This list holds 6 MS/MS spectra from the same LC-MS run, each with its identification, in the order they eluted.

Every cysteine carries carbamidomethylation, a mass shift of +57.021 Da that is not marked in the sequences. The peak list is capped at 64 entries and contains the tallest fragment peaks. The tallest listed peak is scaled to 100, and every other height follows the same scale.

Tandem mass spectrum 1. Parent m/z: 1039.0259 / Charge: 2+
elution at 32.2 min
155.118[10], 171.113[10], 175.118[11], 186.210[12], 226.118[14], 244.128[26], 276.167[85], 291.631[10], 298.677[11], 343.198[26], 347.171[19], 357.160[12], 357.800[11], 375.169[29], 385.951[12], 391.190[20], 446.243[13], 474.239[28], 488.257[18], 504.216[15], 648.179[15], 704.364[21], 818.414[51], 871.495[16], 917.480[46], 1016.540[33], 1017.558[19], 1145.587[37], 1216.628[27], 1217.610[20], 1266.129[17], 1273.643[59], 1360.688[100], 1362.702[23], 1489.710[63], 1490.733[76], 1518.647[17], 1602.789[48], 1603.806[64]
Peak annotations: 175.118 is y1 +R, 276.167 is y2 +T, 391.190 is y3 +D, 704.364 is y6 +ANK, 818.414 is y7 +N, 917.480 is y8 +V, 1016.540 is y9 +V, 1145.587 is y10 +E, 1216.628 is y11 +A, 1273.643 is y12 +G, 1360.688 is y13 +S, 1489.710 is y14 +E, 1602.789 is y15 +L, 375.169 is b4, 474.239 is b5 +V, 357.160 is b4-H2O, 347.171 is a4, 446.243 is a5, 244.128 is int. KD, 1603.806 is y15 isotope
Assignment: VMSGVLESGAEVVNANKDTR with an M+1 precursor [high]
Modified residues: none
Calculated mass: 2075.0317 Da
Share of listed intensity explained: 69%
Measured neutral mass: 2076.037 Da (M+1 peak)

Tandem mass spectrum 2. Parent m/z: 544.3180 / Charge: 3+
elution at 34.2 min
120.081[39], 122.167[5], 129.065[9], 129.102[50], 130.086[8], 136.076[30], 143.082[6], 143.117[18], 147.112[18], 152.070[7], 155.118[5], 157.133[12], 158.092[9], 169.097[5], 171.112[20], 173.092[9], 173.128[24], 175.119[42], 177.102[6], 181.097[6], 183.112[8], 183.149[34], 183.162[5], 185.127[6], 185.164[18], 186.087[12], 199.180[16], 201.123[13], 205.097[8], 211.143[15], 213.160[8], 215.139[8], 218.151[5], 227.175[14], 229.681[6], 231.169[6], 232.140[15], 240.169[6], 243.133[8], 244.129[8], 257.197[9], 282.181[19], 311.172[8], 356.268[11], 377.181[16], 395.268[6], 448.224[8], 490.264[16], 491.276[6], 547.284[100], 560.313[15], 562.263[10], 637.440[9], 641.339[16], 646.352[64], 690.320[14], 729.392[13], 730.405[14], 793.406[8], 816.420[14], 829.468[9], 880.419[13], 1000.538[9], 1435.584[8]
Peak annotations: 175.119 is y1 +R, 377.181 is y3 +SD, 490.264 is y4 +L, 547.284 is y5 +G, 646.352 is y6 +V, 880.419 is y8 +SM[Oxidation], 257.197 is b2 +KK, 129.102 is b2++, 356.268 is b3 +V, 637.440 is b6 +PLA, 158.092 is y1-NH3, 729.392 is y7-CH4SO, 816.420 is y8-CH4SO, 1000.538 is y10-CH4SO, 240.169 is b2-NH3, 282.181 is int. PLA, 395.268 is int. PLAL
Assignment: KKVPLALSM[Oxidation]VGLSDR with an M+1 precursor [high]
Modified residues: oxidation on M9
Calculated mass: 1628.9284 Da
Share of listed intensity explained: 42%
Measured neutral mass: 1629.932 Da (M+1 peak)

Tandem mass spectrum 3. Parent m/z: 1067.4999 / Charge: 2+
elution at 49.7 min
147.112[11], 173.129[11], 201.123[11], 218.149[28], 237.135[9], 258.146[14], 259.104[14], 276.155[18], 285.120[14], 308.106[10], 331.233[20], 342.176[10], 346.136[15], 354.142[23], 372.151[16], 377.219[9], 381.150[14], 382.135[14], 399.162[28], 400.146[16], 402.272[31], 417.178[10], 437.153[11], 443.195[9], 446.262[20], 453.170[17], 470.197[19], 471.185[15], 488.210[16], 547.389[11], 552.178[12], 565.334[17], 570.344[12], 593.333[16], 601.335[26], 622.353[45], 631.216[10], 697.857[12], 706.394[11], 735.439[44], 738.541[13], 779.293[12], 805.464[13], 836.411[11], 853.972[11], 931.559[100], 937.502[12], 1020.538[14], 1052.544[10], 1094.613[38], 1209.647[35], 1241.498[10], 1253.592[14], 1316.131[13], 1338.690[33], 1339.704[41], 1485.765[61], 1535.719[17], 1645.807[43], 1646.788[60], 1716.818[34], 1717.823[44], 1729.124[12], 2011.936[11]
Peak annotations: 147.112 is y1 +K, 218.149 is y2 +A, 331.233 is y3 +I, 402.272 is y4 +A, 565.334 is y5 +Y, 622.353 is y6 +G, 735.439 is y7 +L, 931.559 is y9 +PV, 1094.613 is y10 +Y, 1209.647 is y11 +D, 1338.690 is y12 +E, 1485.765 is y13 +F, 1645.807 is y14 +C, 1716.818 is y15 +A, 259.104 is b3 +SGN, 346.136 is b4 +S, 417.178 is b5 +A, 488.210 is b6 +A, 201.123 is y2-NH3, 399.162 is b5-H2O, 400.146 is b5-NH3, 470.197 is b6-H2O, 471.185 is b6-NH3, 631.216 is b7-NH3, 308.106 is int. CF, 552.178 is int. CFED, 601.335 is int. PVLGYA, 1339.704 is y12 isotope, 1717.823 is y15 isotope
Assignment: SGNSAACFEDYPVLGYAIAK with an M+1 precursor [high]
Modified residues: only the fixed ones
Calculated mass: 2131.9885 Da
Share of listed intensity explained: 62%
Measured neutral mass: 2132.985 Da (M+1 peak)

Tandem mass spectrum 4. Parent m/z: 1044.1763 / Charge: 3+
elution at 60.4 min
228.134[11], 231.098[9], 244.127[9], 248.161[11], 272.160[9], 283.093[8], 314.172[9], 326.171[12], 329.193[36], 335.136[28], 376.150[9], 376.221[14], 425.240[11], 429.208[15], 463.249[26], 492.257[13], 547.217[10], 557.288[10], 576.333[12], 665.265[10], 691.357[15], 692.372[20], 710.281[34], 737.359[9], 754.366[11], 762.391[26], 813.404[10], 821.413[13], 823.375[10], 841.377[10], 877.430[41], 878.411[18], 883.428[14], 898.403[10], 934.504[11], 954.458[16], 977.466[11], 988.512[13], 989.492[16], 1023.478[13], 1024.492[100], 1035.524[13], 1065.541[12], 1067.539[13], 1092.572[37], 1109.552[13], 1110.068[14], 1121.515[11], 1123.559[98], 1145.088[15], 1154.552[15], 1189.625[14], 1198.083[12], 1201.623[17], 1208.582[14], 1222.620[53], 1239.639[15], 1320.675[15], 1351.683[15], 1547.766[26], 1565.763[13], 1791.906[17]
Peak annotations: 248.161 is y2 +TK, 376.221 is y4 +GA, 463.249 is y5 +S, 576.333 is y6 +L, 691.357 is y7 +D, 762.391 is y8 +A, 877.430 is y9 +D, 1024.492 is y10 +F, 1123.559 is y11 +V, 1222.620 is y12 +V, 1547.766 is y15 +PDI, 988.512 is y19++, 1109.552 is y21++ +EL, 1145.088 is y22++ +A, 1201.623 is y23++ +L, 231.098 is b2 +ET, 841.377 is b7, 1154.552 is b10 +AEL, 954.458 is b17++, 376.150 is b3-H2O, 547.217 is b5-H2O, 710.281 is b6-H2O, 823.375 is b7-H2O, 314.172 is int. LAE, 326.171 is int. PDI, 335.136 is int. YGN, 425.240 is int. PDIV, 429.208 is int. GKEN
Assignment: ETYGNYLAELGKENPDIVVFDADLSGATK with an M+1 precursor [high]
Modified residues: none
Calculated mass: 3128.5190 Da
Share of listed intensity explained: 58%
Measured neutral mass: 3129.507 Da (M+1 peak)

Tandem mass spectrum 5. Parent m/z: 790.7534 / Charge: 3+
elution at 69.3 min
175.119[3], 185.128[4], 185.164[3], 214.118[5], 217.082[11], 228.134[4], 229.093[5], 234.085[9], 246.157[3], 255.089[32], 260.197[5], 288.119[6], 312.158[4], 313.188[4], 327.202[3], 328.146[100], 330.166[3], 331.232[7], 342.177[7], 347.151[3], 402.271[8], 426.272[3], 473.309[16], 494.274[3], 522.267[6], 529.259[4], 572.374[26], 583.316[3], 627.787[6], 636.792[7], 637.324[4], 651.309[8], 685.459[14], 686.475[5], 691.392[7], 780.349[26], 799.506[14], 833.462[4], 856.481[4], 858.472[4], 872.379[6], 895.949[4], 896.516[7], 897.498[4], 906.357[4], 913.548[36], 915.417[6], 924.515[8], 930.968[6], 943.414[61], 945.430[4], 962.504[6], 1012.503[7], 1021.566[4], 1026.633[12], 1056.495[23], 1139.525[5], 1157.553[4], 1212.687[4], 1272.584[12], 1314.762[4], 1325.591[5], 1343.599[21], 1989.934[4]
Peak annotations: 260.197 is y2 +IK, 331.232 is y3 +A, 402.271 is y4 +A, 473.309 is y5 +A, 572.374 is y6 +V, 685.459 is y7 +I, 799.506 is y8 +N, 913.548 is y9 +N, 1026.633 is y10 +I, 1212.687 is y12 +DA, 522.267 is b5, 651.309 is b6 +E, 780.349 is b7 +E, 943.414 is b8 +Y, 1056.495 is b9 +I, 1157.553 is b10 +T, 1272.584 is b11 +D, 636.792 is b11++, 1343.599 is b12 +A, 896.516 is y9-NH3, 1139.525 is b10-H2O, 627.787 is b11-H2O++, 1325.591 is b12-H2O, 494.274 is a5, 915.417 is a8, 185.128 is int. AL, 214.118 is int. AAA, 217.082 is int. TD, 228.134 is int. IN, 229.093 is int. NN, 288.119 is int. TDA, 313.188 is int. VAAA, 327.202 is int. NIV, 330.166 is int. ITD, 342.177 is int. INN
Assignment: AALEHEEYITDAINNIVAAAIK with an M+1 precursor [high]
Modified residues: none
Calculated mass: 2368.2274 Da
Share of listed intensity explained: 61%
Measured neutral mass: 2369.238 Da (M+1 peak)

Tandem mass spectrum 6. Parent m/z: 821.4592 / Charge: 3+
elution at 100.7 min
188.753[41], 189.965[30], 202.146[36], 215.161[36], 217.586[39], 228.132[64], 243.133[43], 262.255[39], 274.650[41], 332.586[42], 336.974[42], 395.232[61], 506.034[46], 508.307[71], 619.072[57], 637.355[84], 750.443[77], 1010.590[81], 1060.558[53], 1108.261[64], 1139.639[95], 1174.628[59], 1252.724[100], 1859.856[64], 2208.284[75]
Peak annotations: 395.232 is y3 +FTK, 508.307 is y4 +L, 637.355 is y5 +E, 750.443 is y6 +L, 1010.590 is y8 +FL, 1139.639 is y9 +E, 1252.724 is y10 +I, 228.132 is b3 +GGI, 243.133 is int. IE
Assignment: GGITVSGGEPLLQIEFLLELFTK with an M+1 precursor [fairly high]
Modified residues: none
Calculated mass: 2460.3516 Da
Share of listed intensity explained: 47%
Measured neutral mass: 2461.356 Da (M+1 peak)

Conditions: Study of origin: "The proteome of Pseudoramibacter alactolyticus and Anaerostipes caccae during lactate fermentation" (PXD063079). Organisms in this study: Anaerostipes caccae and Pseudoramibacter alactolyticus. Sample conditions: material: cells; time: mid-exponential phase. Digestion of the proteins employed trypsin. Mass spectrometer: Q Exactive. Fragmentation method: HCD.